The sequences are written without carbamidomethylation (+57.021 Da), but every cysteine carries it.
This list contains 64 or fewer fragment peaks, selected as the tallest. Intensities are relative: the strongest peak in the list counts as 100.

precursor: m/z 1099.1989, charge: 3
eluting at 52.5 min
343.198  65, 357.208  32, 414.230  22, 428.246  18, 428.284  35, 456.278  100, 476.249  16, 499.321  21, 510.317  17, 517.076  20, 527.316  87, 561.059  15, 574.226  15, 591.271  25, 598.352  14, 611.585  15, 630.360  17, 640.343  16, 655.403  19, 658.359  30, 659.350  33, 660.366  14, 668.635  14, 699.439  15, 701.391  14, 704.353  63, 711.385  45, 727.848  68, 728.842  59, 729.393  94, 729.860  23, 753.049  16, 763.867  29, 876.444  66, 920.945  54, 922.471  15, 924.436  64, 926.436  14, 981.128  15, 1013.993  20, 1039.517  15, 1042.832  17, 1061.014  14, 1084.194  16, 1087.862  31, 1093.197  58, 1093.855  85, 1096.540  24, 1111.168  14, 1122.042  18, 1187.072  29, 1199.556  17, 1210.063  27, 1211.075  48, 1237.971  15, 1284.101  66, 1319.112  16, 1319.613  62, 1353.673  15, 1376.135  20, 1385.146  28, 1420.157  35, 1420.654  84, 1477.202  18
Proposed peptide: VATAIAMAFDNAALHGTNAPSAFQGYLDQSNK selected as M+1 - medium
Precursor neutral mass: 3294.575 Da (M+1 peak)
Ion assignments: 343.198 = b4, 428.284 = a5, 456.278 = b5, 476.249 = y4, 499.321 = a6, 527.316 = b6, 591.271 = y5, 630.360 = a7, 640.343 = b7-H2O, 658.359 = b7, 704.353 = y6, 711.385 = b8-H2O, 727.848 = y13++, 729.393 = b8, 920.945 = b19++, 924.436 = y8, 1039.517 = b22-H2O++, 1093.197 = parent-NH3+++, 1122.042 = b23++, 1199.556 = y10, 1210.063 = y23++, 1319.112 = y25++, 1319.613 = y25++ isotope, 1376.135 = y26-NH3++, 1420.157 = y27++, 1420.654 = y27++ isotope

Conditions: Sample from Mycobacterium phage Bxb1. The sample: material: purified phage particles; extract: SDS lysate, S-trap tryptic digest. The proteins were cleaved with trypsin. The data come from timsTOF Pro 2.